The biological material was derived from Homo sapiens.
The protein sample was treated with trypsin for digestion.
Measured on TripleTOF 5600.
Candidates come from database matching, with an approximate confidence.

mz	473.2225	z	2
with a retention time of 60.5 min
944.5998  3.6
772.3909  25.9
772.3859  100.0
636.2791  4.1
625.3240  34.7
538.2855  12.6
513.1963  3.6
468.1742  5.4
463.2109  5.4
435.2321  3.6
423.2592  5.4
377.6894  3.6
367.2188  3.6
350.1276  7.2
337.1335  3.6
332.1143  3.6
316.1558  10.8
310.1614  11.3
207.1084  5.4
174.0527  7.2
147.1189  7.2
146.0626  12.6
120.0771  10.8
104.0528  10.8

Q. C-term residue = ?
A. Lysine, written K.

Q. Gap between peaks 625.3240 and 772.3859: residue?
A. They sit 147.0619 apart, and that matches phenylalanine (F) (residue mass 147.0684).

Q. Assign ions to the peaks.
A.
immonium M 104.05
a1 146.06
y6-18^2+ 377.69
y4 538.29
y5 625.32
y6 772.39

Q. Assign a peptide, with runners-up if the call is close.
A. [Acetyl]-MFSYIDK (prob. 85%) / another sequence or form (prob. 15%)

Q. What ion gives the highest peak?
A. That peak, m/z 772.3859, is y6: the last 6 residues (FSYIDK), charge 1+.

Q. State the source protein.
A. Isoform 7 of Periphilin-1 (PPHLN1, Q8NEY8-7), residues 1 to 7.